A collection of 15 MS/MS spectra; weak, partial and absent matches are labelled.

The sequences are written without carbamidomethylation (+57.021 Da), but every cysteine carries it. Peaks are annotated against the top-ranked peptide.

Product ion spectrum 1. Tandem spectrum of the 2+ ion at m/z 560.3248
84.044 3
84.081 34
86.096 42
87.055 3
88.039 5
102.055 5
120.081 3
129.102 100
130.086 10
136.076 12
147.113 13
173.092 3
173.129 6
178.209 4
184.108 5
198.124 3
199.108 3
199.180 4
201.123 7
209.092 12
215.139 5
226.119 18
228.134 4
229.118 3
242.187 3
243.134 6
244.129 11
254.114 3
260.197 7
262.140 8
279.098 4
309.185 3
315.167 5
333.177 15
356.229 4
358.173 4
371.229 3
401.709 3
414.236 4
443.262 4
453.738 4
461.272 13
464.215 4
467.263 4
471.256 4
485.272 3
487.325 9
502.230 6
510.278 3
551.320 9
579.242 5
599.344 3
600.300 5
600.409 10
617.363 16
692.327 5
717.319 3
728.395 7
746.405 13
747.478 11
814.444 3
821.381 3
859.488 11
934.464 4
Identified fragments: 147.113 y1 +K; 487.325 y4 +LIN; 600.409 y5 +I; 747.478 y6 +F; 746.405 b6; 859.488 b7 +I; 129.102 y1-H2O; 130.086 y1-NH3; 244.129 y2-NH3; 356.229 y3-H2O; 502.230 b4-H2O; 728.395 b6-H2O; 551.320 precursor-H2O^2+; 84.081 Imm-K-NH3; 86.096 Imm-L/I; 87.055 Imm-N; 120.081 Imm-F
Ranking:
  (ac)-N(deam)SKFILINK (confidence 99%)
PTMs: acetylation on the N-terminus and deamidation on N1; Bonds covered: 6 of 8

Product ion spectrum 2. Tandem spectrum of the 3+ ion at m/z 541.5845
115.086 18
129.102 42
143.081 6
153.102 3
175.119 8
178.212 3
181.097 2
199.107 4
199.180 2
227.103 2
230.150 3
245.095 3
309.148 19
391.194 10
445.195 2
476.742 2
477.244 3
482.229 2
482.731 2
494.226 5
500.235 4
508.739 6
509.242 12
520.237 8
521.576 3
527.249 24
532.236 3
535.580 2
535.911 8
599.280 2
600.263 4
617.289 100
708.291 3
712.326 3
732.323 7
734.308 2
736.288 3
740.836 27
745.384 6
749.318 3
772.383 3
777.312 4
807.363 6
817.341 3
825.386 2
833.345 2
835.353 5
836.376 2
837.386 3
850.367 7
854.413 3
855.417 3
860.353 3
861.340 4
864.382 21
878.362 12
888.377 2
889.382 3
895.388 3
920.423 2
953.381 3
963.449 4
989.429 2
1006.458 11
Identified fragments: 175.119 y1 +R; 391.194 y3 +SE; 520.237 y4 +E; 617.289 y5 +P; 309.148 y5^2+; 745.384 y6 +K; 1006.458 y8 +CT; 712.326 y11^2+ +TRC; 740.836 y12^2+ +G; 199.107 b2 +(ac)-VG; 600.263 y5-NH3; 989.429 y8-NH3; 732.323 y12-NH3^2+; 181.097 b2-H2O; 494.226 b8-H2O^2+; 535.580 precursor-NH3^3+; 227.103 int. PE; 230.150 int. TK; 535.911 precursor-NH3^3+ M+1
Ranking:
  (ac)-VGTRCCTKPESER isolated at M+1 (confidence 99%)
PTMs: acetylation on the N-terminus; Bonds covered: 8 of 12

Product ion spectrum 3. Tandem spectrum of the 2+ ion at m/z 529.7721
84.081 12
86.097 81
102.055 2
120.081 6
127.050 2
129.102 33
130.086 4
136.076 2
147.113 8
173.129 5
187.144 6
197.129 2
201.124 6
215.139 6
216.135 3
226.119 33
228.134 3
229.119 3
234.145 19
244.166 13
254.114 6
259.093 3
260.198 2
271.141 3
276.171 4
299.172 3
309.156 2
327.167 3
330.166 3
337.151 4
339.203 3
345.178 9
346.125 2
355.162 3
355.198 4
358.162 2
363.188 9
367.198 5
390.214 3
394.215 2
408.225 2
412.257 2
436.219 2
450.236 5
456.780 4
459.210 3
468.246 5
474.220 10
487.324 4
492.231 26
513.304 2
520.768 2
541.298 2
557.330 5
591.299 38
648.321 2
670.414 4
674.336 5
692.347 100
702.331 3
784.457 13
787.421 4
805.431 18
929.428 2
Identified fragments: 147.113 y1 +K; 234.145 y2 +S; 363.188 y3 +E; 591.299 y5 +N(deam)I; 468.246 b4; 129.102 y1-H2O; 130.086 y1-NH3; 216.135 y2-H2O; 345.178 y3-H2O; 450.236 b4-H2O; 197.129 a2; 520.768 precursor-H2O^2+; 330.166 int. IES; 358.162 int. N(deam)IE; 84.081 Imm-K-NH3; 86.097 Imm-L/I; 102.055 Imm-E
Ranking:
  (pyro)-ELKN(deam)N(deam)IESK (confidence 99%)
PTMs: cyclisation to pyroglutamate on the N-terminus, deamidation on N4 and deamidation on N5; Bonds covered: 4 of 8

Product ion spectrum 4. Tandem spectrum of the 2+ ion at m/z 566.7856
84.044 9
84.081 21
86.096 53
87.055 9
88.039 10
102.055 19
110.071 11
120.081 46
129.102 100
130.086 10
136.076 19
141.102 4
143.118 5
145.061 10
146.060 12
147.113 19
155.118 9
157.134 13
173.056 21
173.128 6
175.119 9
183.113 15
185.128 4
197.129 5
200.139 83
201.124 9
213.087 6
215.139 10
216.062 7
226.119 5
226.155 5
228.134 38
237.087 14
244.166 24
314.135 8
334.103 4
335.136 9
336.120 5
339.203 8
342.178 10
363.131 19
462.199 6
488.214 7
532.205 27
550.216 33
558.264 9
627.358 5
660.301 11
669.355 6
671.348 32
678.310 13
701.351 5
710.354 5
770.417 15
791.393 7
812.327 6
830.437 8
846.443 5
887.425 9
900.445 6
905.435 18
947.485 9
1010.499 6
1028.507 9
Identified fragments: -
Ranking: no confident match

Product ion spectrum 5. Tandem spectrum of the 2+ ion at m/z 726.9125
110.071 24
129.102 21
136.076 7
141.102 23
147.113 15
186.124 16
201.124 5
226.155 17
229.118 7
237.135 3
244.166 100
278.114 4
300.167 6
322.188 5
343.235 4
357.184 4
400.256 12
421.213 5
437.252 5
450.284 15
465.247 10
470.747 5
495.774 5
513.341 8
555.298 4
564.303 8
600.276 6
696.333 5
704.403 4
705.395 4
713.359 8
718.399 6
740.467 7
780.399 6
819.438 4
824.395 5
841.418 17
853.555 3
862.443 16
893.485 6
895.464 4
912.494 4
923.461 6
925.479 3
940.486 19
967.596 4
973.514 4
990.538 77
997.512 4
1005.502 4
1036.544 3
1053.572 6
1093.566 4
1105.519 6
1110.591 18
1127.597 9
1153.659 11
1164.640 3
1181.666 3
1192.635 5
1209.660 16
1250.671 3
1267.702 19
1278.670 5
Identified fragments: -
Ranking: unidentified

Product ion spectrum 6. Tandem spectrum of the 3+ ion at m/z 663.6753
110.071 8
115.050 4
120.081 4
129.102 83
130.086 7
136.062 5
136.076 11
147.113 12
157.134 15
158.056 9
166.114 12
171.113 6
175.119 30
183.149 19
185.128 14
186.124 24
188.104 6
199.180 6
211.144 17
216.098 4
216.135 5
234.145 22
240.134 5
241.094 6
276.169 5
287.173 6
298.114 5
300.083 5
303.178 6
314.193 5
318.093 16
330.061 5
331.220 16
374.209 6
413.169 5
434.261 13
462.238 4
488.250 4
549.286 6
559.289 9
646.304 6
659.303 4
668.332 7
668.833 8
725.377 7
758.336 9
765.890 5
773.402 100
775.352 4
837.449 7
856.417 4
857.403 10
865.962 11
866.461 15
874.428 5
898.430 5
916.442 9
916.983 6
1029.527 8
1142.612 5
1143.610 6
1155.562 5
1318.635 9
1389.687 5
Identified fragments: -
Ranking: unassigned

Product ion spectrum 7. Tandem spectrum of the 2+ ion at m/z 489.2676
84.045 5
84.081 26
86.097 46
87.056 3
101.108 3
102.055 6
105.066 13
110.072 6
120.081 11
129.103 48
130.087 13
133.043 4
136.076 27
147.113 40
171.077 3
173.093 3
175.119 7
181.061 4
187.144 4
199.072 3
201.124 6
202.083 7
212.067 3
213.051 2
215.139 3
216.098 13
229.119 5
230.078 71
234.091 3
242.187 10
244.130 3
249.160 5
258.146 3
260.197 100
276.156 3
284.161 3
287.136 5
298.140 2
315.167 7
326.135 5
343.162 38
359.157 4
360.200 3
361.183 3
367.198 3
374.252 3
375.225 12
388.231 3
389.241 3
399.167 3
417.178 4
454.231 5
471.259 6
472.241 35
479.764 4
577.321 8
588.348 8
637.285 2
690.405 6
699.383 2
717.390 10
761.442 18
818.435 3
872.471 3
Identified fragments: -
Ranking: no confident match

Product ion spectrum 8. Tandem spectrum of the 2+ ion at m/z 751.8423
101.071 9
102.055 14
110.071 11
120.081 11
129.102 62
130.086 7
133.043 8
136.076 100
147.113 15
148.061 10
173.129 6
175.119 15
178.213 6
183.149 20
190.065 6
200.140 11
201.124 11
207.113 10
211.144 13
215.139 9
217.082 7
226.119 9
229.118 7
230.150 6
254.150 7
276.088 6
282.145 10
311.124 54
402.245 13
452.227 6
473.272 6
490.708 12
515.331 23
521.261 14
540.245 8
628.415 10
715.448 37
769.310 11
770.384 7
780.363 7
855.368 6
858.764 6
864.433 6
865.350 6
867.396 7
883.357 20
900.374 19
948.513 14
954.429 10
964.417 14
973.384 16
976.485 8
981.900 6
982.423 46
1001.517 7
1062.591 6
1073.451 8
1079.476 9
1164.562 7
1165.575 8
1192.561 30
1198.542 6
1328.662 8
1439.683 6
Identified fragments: -
Ranking: unassigned

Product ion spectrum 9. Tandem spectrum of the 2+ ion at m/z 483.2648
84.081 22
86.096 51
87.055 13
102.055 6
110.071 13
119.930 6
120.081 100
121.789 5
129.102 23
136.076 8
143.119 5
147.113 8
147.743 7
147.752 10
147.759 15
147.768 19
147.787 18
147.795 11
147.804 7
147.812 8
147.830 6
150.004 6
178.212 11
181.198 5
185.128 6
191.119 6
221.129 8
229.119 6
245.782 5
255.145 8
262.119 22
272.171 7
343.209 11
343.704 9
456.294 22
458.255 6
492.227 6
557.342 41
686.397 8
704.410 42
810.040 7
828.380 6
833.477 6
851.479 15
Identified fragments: 272.171 y2 +PR; 343.209 y3 +A; 456.294 y4 +L; 557.342 y5 +T; 704.410 y6 +F; 851.479 y7 +F; 255.145 y2-NH3; 686.397 y6-H2O; 343.704 y6-H2O^2+; 185.128 int. LA; 86.096 Imm-L/I; 120.081 Imm-F
Ranking:
  (ac)-AFFTLAPR isolated at M+1 (confidence 90%)
PTMs: acetylation on the N-terminus; Bonds covered: 6 of 7

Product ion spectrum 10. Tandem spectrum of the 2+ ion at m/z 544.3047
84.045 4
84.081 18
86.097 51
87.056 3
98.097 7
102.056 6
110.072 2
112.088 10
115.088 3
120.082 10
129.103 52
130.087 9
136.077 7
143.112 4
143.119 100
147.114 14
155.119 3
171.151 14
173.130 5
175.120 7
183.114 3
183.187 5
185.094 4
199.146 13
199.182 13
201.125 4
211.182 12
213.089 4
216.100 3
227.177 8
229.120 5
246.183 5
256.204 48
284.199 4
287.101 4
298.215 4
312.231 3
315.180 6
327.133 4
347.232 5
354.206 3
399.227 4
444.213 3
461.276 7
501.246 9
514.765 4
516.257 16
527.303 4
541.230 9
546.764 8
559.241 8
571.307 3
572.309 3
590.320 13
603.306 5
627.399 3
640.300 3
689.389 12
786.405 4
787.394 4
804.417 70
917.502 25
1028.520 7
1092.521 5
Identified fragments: 147.114 y1 +K; 689.389 y6; 804.417 y7 +D; 227.177 b2 +LL; 284.199 b3 +G; 399.227 b4 +D; 129.103 y1-H2O; 130.087 y1-NH3; 786.405 y7-H2O; 787.394 y7-NH3; 199.182 a2; 256.204 a3; 84.045 Imm-E-H2O; 84.081 Imm-K-NH3; 86.097 Imm-L/I; 102.056 Imm-E
Ranking:
  LLGDKELGN(deam)K (confidence 99%)
PTMs: deamidation on N9; Bonds covered: 4 of 9

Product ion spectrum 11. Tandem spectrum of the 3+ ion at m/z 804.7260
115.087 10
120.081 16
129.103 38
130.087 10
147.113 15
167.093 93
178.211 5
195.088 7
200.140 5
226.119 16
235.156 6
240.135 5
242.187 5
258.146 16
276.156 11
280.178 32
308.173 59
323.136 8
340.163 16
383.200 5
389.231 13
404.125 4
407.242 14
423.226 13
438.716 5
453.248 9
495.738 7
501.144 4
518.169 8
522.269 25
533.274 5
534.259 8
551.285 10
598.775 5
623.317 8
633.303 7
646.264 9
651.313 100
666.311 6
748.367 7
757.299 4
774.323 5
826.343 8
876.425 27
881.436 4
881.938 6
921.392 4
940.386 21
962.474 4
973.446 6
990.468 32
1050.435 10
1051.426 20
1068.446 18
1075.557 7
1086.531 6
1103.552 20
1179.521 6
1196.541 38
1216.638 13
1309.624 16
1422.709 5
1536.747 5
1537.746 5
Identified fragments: -
Ranking: unknown

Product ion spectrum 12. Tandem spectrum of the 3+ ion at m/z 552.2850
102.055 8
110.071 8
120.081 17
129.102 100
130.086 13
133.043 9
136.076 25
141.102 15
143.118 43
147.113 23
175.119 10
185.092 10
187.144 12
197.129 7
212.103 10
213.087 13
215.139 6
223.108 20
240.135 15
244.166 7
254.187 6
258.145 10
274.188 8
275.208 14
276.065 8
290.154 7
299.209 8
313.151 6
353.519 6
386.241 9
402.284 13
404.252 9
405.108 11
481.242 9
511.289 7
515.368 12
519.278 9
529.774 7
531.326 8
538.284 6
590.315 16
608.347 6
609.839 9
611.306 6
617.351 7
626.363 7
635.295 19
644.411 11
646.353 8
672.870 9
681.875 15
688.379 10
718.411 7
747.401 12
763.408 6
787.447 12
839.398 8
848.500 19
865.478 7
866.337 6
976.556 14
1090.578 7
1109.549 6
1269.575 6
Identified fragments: 175.119 y1 +R; 402.284 y3 +VK; 515.368 y4 +I; 644.411 y5 +E; 848.500 y7 +GF; 976.556 y8 +Q; 617.351 y10^2+ +EK; 681.875 y11^2+ +E; 763.408 y12^2+ +Y; 608.347 y10-H2O^2+; 672.870 y11-H2O^2+; 102.055 a1; 120.081 Imm-F; 136.076 Imm-Y
Ranking:
  (ac)-SYEEKQGFEIVKR (confidence 99%)
PTMs: acetylation on the N-terminus; Bonds covered: 9 of 12

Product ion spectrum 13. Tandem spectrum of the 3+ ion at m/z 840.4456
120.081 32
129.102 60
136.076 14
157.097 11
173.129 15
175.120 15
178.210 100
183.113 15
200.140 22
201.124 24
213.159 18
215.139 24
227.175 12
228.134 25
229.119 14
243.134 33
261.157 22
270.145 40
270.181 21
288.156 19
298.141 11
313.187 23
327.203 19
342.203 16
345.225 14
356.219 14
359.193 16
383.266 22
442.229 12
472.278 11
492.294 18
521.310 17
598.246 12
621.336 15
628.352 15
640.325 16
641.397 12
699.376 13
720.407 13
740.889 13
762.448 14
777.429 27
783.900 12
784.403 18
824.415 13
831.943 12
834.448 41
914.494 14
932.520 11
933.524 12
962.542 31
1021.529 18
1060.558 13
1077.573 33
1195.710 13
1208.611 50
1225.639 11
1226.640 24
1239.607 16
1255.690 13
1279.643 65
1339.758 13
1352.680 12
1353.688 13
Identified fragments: -
Ranking: not identified

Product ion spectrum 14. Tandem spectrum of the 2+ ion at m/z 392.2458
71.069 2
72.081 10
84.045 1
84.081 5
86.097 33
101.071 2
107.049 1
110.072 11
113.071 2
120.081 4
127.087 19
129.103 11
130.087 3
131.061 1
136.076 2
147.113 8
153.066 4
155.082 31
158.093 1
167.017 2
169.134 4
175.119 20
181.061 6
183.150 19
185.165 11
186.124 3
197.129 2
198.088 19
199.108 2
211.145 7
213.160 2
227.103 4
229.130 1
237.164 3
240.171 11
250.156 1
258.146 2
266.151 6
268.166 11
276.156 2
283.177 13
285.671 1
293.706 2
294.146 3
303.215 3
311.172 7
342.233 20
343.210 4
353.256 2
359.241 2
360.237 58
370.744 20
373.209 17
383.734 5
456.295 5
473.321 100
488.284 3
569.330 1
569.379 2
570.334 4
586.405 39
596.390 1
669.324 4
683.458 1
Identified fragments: 175.119 y1 +R; 303.215 y2 +K; 360.237 y3 +G; 473.321 y4 +L; 237.164 y4^2+; 586.405 y5 +I; 293.706 y5^2+; 683.458 y6 +P; 342.233 y6^2+; 158.093 y1-NH3; 343.210 y3-NH3; 456.295 y4-NH3; 569.379 y5-NH3; 183.150 int. PI-CO; 186.124 int. GK; 211.145 int. PI; 84.081 Imm-K-NH3; 86.097 Imm-L/I
Ranking:
  (ac)-GPILGKR isolated at M+1 (confidence 90%)
PTMs: acetylation on the N-terminus; Bonds covered: 6 of 6

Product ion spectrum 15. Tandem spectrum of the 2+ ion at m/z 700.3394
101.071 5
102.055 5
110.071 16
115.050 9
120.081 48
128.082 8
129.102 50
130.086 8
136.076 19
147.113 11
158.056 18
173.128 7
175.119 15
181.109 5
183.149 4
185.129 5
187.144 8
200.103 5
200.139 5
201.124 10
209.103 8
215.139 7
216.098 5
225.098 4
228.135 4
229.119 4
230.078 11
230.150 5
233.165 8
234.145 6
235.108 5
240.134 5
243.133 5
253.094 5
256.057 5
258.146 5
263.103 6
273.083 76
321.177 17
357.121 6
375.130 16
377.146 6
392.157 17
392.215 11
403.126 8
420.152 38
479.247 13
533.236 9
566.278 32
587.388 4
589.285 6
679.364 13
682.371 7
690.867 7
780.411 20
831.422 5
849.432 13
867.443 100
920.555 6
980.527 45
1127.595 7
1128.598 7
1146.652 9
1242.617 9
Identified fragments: 147.113 y1 +K; 234.145 y2 +S; 321.177 y3 +S; 392.215 y4 +A; 479.247 y5 +S; 566.278 y6 +S; 679.364 y7 +L; 780.411 y8 +T; 867.443 y9 +S; 980.527 y10 +I; 1127.595 y11 +F; 1242.617 y12 +D; 129.102 y1-H2O; 130.086 y1-NH3; 849.432 y9-H2O; 173.128 int. IS-CO; 187.144 int. TL-CO; 201.124 int. IS; 215.139 int. TL; 235.108 int. DF-CO; 263.103 int. DF; 120.081 Imm-F; 1128.598 y11 M+1
Ranking:
  (ac)-N(deam)DFISTLSSASSK (confidence 90%)
PTMs: acetylation on the N-terminus and deamidation on N1; Bonds covered: 12 of 12

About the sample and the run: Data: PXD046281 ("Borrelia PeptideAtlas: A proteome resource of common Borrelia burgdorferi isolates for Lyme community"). Species: Borreliella burgdorferi. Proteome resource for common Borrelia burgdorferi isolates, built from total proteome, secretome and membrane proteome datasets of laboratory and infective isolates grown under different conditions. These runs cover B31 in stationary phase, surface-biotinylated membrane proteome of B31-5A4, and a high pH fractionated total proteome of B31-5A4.